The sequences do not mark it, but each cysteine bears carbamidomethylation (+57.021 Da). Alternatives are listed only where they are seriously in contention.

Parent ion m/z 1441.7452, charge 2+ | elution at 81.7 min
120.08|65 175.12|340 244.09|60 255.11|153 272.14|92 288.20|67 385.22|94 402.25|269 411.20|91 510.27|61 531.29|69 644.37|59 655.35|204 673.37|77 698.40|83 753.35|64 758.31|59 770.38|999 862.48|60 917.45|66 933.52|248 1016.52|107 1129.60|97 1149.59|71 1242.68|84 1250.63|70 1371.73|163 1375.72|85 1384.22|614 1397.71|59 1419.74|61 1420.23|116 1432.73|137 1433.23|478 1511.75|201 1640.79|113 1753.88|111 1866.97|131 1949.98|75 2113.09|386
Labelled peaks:
175.12 → y1
288.20 → y2
402.25 → y3
531.29 → y4
644.37 → y5
862.48 → y7
933.52 → y8
1149.59 → y10
1250.63 → y11
1397.71 → y12
1511.75 → y13
1640.79 → y14
1753.88 → y15
1866.97 → y16
2113.09 → y18
1384.22 → y24 2+
272.14 → b2
655.35 → b6
770.38 → b7
917.45 → b8
1016.52 → b9
1129.60 → b10
1242.68 → b11
1371.73 → b12
1949.98 → b17
385.22 → y3-NH3
1375.72 → y24-NH3 2+
255.11 → b2-NH3
411.20 → b4-NH3
510.27 → b5-NH3
753.35 → b7-NH3
1432.73 → prec-H2O 2+
1433.23 → prec-NH3 2+
244.09 → int QD
120.08 → immonium F
Likeliest peptide: DRVGVQDFVLLENFTSEAAFIENLR
Conf.: near certain
Bonds covered: 19 of 24
Order not shown by the fragments: V3-Q6, S16-E17, A19-F20

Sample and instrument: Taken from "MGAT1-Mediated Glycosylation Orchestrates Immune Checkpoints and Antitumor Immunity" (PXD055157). The sample comes from Homo sapiens. Recorded for this sample: strain: MDA-MB-468; material: cell lysate; extract: anti-Flag immunopurification, on-bead digest. Protease for the digest: trypsin. For these measurements the instrument was Q Exactive Plus and fragmentation was done by HCD.